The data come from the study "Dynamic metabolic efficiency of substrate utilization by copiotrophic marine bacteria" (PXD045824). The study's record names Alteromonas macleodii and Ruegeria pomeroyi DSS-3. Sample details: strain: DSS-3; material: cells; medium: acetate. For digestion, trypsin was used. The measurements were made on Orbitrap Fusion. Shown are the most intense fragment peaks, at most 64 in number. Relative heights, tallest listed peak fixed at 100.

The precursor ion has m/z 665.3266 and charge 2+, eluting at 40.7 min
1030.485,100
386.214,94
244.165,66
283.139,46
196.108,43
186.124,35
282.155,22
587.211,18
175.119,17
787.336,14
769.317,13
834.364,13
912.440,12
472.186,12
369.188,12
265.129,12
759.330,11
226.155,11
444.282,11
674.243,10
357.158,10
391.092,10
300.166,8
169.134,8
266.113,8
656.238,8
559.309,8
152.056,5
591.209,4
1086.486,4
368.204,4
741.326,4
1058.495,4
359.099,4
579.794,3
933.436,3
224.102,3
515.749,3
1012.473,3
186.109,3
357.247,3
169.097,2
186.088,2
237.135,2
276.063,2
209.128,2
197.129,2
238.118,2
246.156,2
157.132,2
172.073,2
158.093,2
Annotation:
ion	m/z
y2	244.165
y3	357.247
y4	444.282
y5	559.309
y7	834.364
y8	933.436
y9	1030.485
y9^2	515.749
y10^2	579.794
b2	172.073
b3	300.166
b10	1086.486
y2-H2O	226.155
y9-H2O	1012.473
b3-H2O	282.155
b3-NH3	283.139
a10	1058.495
internal-PV-CO	169.134
internal-GK	186.124
internal-PV	197.129
internal-C(+57.02)D	276.063
internal-PVC(+57.02)	357.158
internal-C(+57.02)DD	391.092
internal-PVC(+57.02)D	472.186
internal-PVC(+57.02)DD	587.211
internal-PVC(+57.02)DDS	674.243
Peptide call: NGKPVC(+57.02)DDSLPK
Probability: 99%
Calculated monoisotopic mass: 1328.6395 Da
Observed mass: 1328.639 Da
Stretches of unproven order: N1-G2, C6-D7, P11-K12